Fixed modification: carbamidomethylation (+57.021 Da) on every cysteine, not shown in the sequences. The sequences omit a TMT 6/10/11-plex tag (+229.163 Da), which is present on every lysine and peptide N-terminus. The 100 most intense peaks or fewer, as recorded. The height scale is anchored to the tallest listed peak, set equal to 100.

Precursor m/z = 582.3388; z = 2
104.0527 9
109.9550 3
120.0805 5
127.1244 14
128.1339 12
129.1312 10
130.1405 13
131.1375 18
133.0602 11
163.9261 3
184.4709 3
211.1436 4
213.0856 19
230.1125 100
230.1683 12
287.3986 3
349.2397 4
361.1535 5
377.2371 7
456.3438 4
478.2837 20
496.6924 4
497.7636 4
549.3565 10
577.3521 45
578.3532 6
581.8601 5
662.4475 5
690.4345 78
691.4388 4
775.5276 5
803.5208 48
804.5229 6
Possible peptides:
#1 FTVLLMPN - confident
PTMs: only the fixed ones
Precursor mass error: +0.6 ppm
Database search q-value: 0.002
Precursor neutral mass: 1162.663 Da
Specificity: one end was not made by the enzyme
Marked peaks: 133.06 y1; 230.11 y2; 361.15 y3; 377.24 b1; 478.28 b2; 577.35 b3; 690.43 b4; 803.52 b5; 213.09 y2-NH3; 349.24 a1; 549.36 a3; 775.53 a5; 104.05 imm. M; 120.08 imm. F; 230.17 tag ion; 127.12 tag reporter; 128.13 tag reporter; 129.13 tag reporter; 130.14 tag reporter; 131.14 tag reporter; 578.35 b3 iso1; 691.44 b4 iso1; 804.52 b5 iso1

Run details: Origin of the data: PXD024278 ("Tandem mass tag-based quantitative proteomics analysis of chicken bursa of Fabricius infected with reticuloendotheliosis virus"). Sample from Gallus gallus. Conditions of this sample: strain: specific-pathogen-free chicken; material: bursa of Fabricius; fraction: 5. Proteins were proteolysed with trypsin. Mass spectrometer: Q Exactive Plus. Fragmentation method: HCD.